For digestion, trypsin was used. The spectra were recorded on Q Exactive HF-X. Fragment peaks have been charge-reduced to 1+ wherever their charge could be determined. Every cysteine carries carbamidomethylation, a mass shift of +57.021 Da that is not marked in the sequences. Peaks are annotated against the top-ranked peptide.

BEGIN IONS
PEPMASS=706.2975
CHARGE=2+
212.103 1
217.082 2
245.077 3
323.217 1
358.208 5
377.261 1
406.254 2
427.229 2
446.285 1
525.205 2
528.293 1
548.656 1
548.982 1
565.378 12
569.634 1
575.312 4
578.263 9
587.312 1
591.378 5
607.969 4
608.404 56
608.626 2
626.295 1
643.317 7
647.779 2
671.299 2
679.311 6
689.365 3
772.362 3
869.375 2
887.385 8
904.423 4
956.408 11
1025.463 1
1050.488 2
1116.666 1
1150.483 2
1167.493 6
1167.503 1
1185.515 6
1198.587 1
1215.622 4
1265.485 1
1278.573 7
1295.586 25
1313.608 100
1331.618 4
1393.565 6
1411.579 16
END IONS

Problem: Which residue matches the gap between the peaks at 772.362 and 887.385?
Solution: Between the peaks lies a gap of 115.023, matching aspartate (D), for which the residue mass is 115.027.

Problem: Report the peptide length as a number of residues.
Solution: Length: 11 residues.

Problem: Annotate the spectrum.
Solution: 358.208 is y3, 525.205 is y4, 528.293 is b4, 643.317 is b5, 772.362 is b6, 887.385 is b7, 1265.485 is b10, 427.229 is y4-H3PO4, 671.299 is y6-H3PO4, 1185.515 is y10-H3PO4, 626.295 is b5-NH3, 869.375 is b7-H2O, 956.408 is b8-H3PO4, 1167.503 is b10-H3PO4, 1411.579 is parent

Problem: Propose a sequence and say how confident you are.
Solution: KRNEDEDS[Phospho]PNK [confident, 99%]